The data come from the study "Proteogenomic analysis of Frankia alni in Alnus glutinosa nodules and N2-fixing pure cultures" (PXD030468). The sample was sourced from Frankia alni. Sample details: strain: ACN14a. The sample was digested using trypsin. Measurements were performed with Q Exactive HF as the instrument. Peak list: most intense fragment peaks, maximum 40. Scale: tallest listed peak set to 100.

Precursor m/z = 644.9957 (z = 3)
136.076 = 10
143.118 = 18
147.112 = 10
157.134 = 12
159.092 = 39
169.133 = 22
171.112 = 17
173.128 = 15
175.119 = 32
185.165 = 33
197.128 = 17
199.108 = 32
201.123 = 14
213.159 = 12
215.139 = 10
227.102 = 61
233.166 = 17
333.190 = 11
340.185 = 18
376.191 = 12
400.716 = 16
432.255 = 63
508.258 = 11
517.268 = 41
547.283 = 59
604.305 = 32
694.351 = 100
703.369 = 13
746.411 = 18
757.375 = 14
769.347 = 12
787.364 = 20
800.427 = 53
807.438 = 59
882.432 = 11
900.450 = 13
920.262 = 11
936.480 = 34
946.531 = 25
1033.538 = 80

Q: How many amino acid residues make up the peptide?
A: A total of 17 residues.

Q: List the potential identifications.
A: VAWTAEELPELFDSAVR
Confidence: 0.99

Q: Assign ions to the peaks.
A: 175.119 = y(1), 432.255 = y(4), 547.283 = y(5), 694.351 = y(6), 807.438 = y(7), 936.480 = y(8), 1033.538 = y(9), 517.268 = y(9)++, 171.112 = b(2), 787.364 = b(7), 900.450 = b(8), 508.258 = y(9)-H2O++, 769.347 = b(7)-H2O, 882.432 = b(8)-H2O, 143.118 = a(2), 199.108 = PE-CO internal, 227.102 = PE internal, 340.185 = ELP internal, 159.092 = Imm-W

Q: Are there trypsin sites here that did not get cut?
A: There are none.

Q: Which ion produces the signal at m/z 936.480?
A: Ion y(8) is the peak at m/z 936.480: the last 8 residues (ELFDSAVR), charge 1+.

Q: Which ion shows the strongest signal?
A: The peak at m/z 694.351 is the ion y(6), which here means the last 6 residues (FDSAVR), charge 1+.